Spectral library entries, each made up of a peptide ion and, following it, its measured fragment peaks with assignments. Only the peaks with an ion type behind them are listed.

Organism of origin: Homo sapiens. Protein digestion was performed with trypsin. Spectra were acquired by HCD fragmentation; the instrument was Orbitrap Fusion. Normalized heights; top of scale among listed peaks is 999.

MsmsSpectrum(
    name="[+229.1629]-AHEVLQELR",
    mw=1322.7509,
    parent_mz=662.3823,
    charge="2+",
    MZ=np.array([158.092,175.118,230.170,271.176,273.211,288.202,301.206,333.692,371.191,438.266,567.307,666.375,757.452,779.455,886.499,1023.548,1036.558]),
    RelativeIntensity=np.array([67,208,999,91,85,210,85,89,58,84,128,123,85,55,70,99,68]),
    assignment=["y1-NH3","y1","tag ion","y2-NH3","a1","y2","b1","b4++","LQE internal","b2","b3","b4","y6","b5","y7","y8","b7"]
)
Assignment confidence: 0.99

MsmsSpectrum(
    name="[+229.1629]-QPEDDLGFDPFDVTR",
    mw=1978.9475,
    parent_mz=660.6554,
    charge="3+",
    MZ=np.array([120.080,175.118,230.169,330.233,358.229,360.154,367.694,375.232,457.154,490.261,584.323,637.331,699.350,734.380,796.363,814.377,849.403,927.457,984.483,1053.505]),
    RelativeIntensity=np.array([999,144,774,103,645,157,135,196,114,131,124,182,113,760,56,737,81,73,158,102]),
    assignment=["immonium F","y1","tag ion","a1","b1","FDP internal","y6++","y3","PEDD internal","y4","b3","y5","b4","y6","b5-H2O","b5","y7","b6","b7","y9"]
)
Assignment confidence: 0.99

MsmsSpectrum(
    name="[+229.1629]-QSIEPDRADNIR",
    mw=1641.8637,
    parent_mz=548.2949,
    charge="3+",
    MZ=np.array([158.092,175.118,230.170,288.202,330.232,358.227,372.708,385.218,402.245,427.246,445.258,470.231,478.747,530.353,540.329,555.254,558.345,588.308,621.318,643.327,659.390,678.338,687.384,727.386,842.406,899.461,939.468,1268.617]),
    RelativeIntensity=np.array([161,711,999,77,123,219,278,65,329,62,386,59,342,120,74,54,243,157,298,84,100,240,330,82,98,59,317,69]),
    assignment=["y1-NH3","y1","tag ion","y2","a1","b1","y6++","y3-NH3","y3","b2-H2O","b2","y8-NH3++","y8++","a3","b3-H2O","PDRAD internal","b3","y5","b9++","y11++","a4","b10++","b4","y6-NH3","y7-NH3","b6","y8-NH3","y11-NH3"]
)
Assignment confidence: 0.99

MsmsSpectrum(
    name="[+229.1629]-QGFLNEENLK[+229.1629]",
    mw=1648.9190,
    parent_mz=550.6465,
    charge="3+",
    MZ=np.array([120.080,200.139,216.098,226.081,228.132,230.169,241.082,244.093,259.091,358.227,376.274,415.250,489.358,534.323,562.317,586.374,603.400,647.408,675.399,715.423,732.446,789.447,844.464,890.486,918.484]),
    RelativeIntensity=np.array([410,59,61,112,52,641,65,37,44,202,999,442,324,358,901,111,340,124,352,71,122,341,55,84,115]),
    assignment=["immonium F","LN-CO internal","NE-CO internal","NE-H2O internal","LN internal","tag ion","EE-H2O internal","NE internal","EE internal","b1","y1","b2","y2","a3","b3","y3-NH3","y3","a4","b4","y4-NH3","y4","b5","y5-NH3","a6","b6"]
)
Assignment confidence: 0.99

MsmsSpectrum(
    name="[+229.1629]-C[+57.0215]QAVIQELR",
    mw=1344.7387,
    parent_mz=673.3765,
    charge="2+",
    MZ=np.array([133.043,158.092,175.119,230.170,242.150,258.108,271.176,288.203,362.206,371.192,390.201,518.259,528.274,545.302,561.298,589.295,641.367,658.388,660.366,664.864,688.364,757.453,801.446,828.493,929.504,939.522,956.551,1058.544]),
    RelativeIntensity=np.array([49,188,934,785,105,106,172,720,208,105,272,269,48,112,115,543,54,146,111,99,999,110,435,159,256,60,202,281]),
    assignment=["immonium C(cam)","y1-NH3","y1","tag ion","IQ internal","QE internal","y2-NH3","y2","a1","IQE internal","b1","b2","y4-NH3","y4","a3","b3","y5-NH3","y5","a4","p-NH3++","b4","y6","b5","y7","b6","y8-NH3","y8","b7"]
)
Assignment confidence: 0.99

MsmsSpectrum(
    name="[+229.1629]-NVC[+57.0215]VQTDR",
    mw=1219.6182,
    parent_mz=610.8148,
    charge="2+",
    MZ=np.array([133.043,158.092,175.118,176.119,217.080,230.111,230.169,260.105,273.119,290.147,316.217,344.212,374.163,388.166,391.189,415.287,443.280,519.253,575.313,602.295,603.310,618.313,674.384,702.378,778.348,830.433,877.414,931.489,1029.477,1046.501]),
    RelativeIntensity=np.array([73,209,999,42,37,37,718,59,75,61,80,300,66,34,35,109,213,51,73,142,459,52,109,200,126,114,156,39,47,169]),
    assignment=["immonium C(cam)","y1-NH3","y1","y1 isotope","TD internal","QT internal","tag ion","VC[+57.0215] internal","y2-NH3","y2","a1","b1","y3-NH3","C[+57.0215]VQ internal","y3","a2","b2","y4","a3","p-NH3++","b3","y5","a4","b4","y6","b5","y7","b6","b7-NH3","b7"]
)
Assignment confidence: 0.99